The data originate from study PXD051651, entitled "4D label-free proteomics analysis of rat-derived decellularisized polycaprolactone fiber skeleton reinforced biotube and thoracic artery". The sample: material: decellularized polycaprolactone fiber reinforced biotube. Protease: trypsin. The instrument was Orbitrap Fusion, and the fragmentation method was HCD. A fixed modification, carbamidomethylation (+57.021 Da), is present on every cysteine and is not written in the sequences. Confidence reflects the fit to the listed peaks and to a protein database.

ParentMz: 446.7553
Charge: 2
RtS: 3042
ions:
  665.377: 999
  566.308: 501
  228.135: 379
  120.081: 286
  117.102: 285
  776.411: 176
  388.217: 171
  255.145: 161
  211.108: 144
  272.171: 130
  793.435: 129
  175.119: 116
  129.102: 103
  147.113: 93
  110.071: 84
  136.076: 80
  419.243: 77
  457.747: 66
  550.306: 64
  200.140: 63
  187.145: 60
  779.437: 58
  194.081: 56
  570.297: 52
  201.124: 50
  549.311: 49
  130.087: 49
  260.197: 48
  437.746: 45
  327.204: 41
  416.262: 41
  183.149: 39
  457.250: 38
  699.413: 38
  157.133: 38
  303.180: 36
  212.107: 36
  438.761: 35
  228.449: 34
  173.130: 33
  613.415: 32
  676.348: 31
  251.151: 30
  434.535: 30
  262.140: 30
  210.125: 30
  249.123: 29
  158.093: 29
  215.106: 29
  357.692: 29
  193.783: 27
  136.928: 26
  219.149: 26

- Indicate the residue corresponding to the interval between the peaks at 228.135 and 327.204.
  A residue mass of 99.068, that of valine (V), matches the observed gap of 99.069.

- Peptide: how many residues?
  Number of residues: 7.

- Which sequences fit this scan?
  VQVFFPR
Probability: 99%

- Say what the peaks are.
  {"y1+": 175.119, "y2+": 272.171, "y3+": 419.243, "y4+": 566.308, "y5+": 665.377, "y6+": 793.435, "b2+": 228.135, "b3+": 327.204, "y1-NH3+": 158.093, "y2-NH3+": 255.145, "y6-NH3+": 776.411, "b2-H2O+": 210.125, "b2-NH3+": 211.108, "a2+": 200.140, "parent-H2O++": 437.746, "F immonium": 120.081}

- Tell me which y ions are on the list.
  y1, y2, y3, y4, y5 and y6.

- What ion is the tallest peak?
  The signal at m/z 665.377 corresponds to y5+, namely the last 5 residues (VFFPR), charge 1+.

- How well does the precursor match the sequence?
  From the calculated m/z, 446.7556, an error of -0.7 ppm follows.

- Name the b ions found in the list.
  b2 and b3.